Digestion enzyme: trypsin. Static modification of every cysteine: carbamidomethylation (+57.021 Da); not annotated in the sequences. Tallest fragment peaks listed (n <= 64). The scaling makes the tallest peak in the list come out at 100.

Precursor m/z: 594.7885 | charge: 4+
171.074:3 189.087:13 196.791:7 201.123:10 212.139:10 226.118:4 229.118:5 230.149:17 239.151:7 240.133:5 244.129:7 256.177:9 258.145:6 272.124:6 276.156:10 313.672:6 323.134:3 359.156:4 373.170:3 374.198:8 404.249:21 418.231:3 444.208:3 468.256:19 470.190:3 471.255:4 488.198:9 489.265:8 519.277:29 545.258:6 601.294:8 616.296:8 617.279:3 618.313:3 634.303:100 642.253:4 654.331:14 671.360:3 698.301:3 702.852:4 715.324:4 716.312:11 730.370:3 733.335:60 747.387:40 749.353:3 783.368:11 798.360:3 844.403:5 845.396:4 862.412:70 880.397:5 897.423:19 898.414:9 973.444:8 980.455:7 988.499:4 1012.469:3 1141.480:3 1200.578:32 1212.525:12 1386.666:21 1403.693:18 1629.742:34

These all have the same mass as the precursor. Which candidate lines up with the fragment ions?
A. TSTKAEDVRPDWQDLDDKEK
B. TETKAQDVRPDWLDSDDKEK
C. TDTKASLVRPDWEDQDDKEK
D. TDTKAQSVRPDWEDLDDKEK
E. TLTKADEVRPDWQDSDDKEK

Option A. Looking at matched b and y ions, we get 16 for A, 4 for B, 4 for C, 8 for D and 4 for E.

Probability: 99%
Peak labels: [(171.074, "b2-H2O"), (189.087, "b2"), (201.123, "internal DL-CO"), (212.139, "internal TK-H2O"), (229.118, "internal DL"), (230.149, "internal TK"), (244.129, "internal DK"), (256.177, "internal VR"), (258.145, "y2-H2O"), (272.124, "b3-H2O"), (276.156, "y2"), (359.156, "internal DDK"), (373.170, "internal DKE"), (374.198, "y6²⁺"), (404.249, "y3"), (418.231, "b4"), (444.208, "internal KAED"), (468.256, "internal DVRP"), (471.255, "b5-H2O"), (488.198, "internal DDKE"), (489.265, "b5"), (519.277, "y4"), (616.296, "y5-H2O"), (617.279, "y5-NH3"), (618.313, "b6"), (634.303, "y5"), (642.253, "internal PDWQD"), (715.324, "b7-H2O"), (716.312, "b7-NH3"), (730.370, "y6-NH3"), (733.335, "b7"), (747.387, "y6"), (749.353, "b13-NH3²⁺"), (844.403, "y7-H2O"), (845.396, "y7-NH3"), (862.412, "y7"), (973.444, "y8-NH3"), (988.499, "b9"), (1200.578, "b11"), (1386.666, "b12"), (1629.742, "b14")]